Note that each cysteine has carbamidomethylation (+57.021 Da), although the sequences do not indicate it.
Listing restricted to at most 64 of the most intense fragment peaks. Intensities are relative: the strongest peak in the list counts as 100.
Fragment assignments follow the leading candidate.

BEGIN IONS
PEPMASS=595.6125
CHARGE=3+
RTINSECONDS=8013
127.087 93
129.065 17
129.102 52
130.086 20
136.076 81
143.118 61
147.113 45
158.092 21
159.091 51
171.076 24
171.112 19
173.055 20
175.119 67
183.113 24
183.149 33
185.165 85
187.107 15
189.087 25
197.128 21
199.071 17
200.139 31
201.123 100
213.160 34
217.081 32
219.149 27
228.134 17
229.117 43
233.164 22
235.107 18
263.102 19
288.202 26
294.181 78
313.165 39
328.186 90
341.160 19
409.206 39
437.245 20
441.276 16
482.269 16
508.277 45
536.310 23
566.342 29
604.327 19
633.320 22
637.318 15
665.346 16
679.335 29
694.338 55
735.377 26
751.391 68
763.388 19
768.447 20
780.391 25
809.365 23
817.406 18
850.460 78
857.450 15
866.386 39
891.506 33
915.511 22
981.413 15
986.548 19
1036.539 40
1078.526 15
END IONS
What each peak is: y1 (147.113); y2 (294.181); y3 (409.206); y4 (508.277); y5 (637.318); y6 (694.338); y7 (809.365); y8 (866.386); y9 (981.413); b2 (213.160); b3 (328.186); y1-H2O (129.102); y1-NH3 (130.086); a2 (185.165)
Interpretation: VIDIFDTDGN[+0.9840]GEVDFK
ID confidence: 99%
Modifications: deamidation on N10; Calculated mass: 1783.8152 Da; Precursor mass error: +0.2 ppm; Share of listed intensity explained: 29%; Backbone bonds with an ion: 11 of 15; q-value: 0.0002; Observed mass: 1783.816 Da; Residues whose order the peaks leave open: V1-I2, I4-T7

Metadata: The sample analysed here came from Mus musculus. Experimental condition: genotype: wild type. The protease used was trypsin. Spectra were acquired by HCD fragmentation; the instrument was Q Exactive Plus.